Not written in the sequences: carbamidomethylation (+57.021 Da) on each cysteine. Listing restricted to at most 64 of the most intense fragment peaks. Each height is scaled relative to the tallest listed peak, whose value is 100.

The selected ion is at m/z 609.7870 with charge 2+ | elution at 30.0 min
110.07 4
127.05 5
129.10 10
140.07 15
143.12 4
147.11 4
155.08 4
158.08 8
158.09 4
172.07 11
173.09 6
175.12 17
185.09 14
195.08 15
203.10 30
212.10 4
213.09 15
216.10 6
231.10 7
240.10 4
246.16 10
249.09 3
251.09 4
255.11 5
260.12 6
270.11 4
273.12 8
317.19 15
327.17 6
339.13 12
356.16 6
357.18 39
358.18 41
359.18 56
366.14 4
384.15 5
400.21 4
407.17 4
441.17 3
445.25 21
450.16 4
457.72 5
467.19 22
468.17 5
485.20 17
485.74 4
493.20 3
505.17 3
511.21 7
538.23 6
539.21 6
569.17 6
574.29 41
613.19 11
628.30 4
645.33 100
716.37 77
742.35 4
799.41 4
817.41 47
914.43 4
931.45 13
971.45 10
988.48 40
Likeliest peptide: ETGNTAAEQAAR
Confidence: near certain
Close rivals: none close
PTMs: none | Molecular formula: C47H79N17O21 | Precursor mass error: -3.4 ppm | Matched intensity: 61% | Cleavages seen: 10 of 11 | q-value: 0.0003 | Order taken from the database: E1-T2
Interpreted peaks:
110.07 4 unknown
127.05 5 unknown
129.10 10 unknown
140.07 15 unknown
143.12 4 unknown
147.11 4 unknown
155.08 4 TA-H2O internal
158.08 8 unknown
158.09 4 y(1)-NH3
172.07 11 GN internal
173.09 6 TA internal
175.12 17 y(1)
185.09 14 unknown
195.08 15 unknown
203.10 30 a(2)
212.10 4 unknown
213.09 15 b(2)-H2O
216.10 6 NT internal
231.10 7 b(2)
240.10 4 unknown
246.16 10 y(2)
249.09 3 unknown
251.09 4 unknown
255.11 5 TGN-H2O internal
260.12 6 a(3)
270.11 4 b(3)-H2O
273.12 8 TGN internal
317.19 15 y(3)
327.17 6 unknown
339.13 12 unknown
356.16 6 unknown
357.18 39 unknown
358.18 41 unknown
359.18 56 unknown
366.14 4 unknown
384.15 5 b(4)-H2O
400.21 4 y(8)-H2O++
407.17 4 unknown
441.17 3 unknown
445.25 21 y(4)
450.16 4 unknown
457.72 5 y(9)-NH3++
467.19 22 unknown
468.17 5 unknown
485.20 17 b(5)-H2O
485.74 4 y(10)-H2O++
493.20 3 unknown
505.17 3 unknown
511.21 7 unknown
538.23 6 unknown
539.21 6 unknown
569.17 6 unknown
574.29 41 y(5)
613.19 11 unknown
628.30 4 y(6)-NH3
645.33 100 y(6)
716.37 77 y(7)
742.35 4 unknown
799.41 4 y(8)-H2O
817.41 47 y(8)
914.43 4 y(9)-NH3
931.45 13 y(9)
971.45 10 y(10)-NH3
988.48 40 y(10)

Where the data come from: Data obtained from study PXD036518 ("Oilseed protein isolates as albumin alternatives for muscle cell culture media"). Recorded for this sample: organism: Brassica napus; material: rapeseed protein isolate; extract: alkaline extraction, acid precipitation, soluble at pH 7.2, ultrafiltration 3 kDa. Protein digestion was performed with trypsin. The fragmentation method was HCD, and the measurements were made on Orbitrap Exploris 480.